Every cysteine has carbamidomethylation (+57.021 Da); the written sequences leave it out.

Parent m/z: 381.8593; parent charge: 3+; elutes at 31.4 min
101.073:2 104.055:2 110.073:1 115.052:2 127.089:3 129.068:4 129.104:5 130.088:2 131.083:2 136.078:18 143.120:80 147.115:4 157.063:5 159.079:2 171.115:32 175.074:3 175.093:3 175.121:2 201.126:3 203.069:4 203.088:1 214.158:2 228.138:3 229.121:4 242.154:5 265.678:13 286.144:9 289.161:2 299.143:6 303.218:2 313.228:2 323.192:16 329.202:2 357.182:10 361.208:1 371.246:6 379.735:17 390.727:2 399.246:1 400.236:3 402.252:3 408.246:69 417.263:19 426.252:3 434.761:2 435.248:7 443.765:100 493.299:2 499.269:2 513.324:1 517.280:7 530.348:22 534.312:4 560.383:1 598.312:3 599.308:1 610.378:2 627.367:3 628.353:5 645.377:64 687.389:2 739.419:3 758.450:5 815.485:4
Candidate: SDAMEAIHAAK, probable
Formula: C47H78N14O17S
Error: +14.9 ppm
Explained intensity: 6%
Cleavages seen: 5 of 10
Source protein: PTS lactose/cellobiose transporter subunit IIA (CKN69_01830, A0A4R9CKQ2)
Position in protein: 22-32
Measured neutral mass: 1142.556 Da
Order not shown by the fragments: S1-D2, A3-M4, A6-I7, H8-A10
Peak annotations: 104.06 (imm. M), 110.07 (imm. H), 129.10 (y1-H2O), 130.09 (y1-NH3), 147.12 (y1), 175.07 (a2), 201.13 (y2-NH3), 203.07 (b2), 361.21 (y7-H2O++), 426.25 (y4), 610.38 (y6), 739.42 (y7)

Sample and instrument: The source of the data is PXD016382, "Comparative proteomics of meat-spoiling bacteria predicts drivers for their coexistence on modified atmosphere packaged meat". Experimental condition: material: bacterial cells; medium: meat simulation medium; time: exponential growth phase. Enzyme: trypsin. Setup: Q Exactive HF-X, HCD.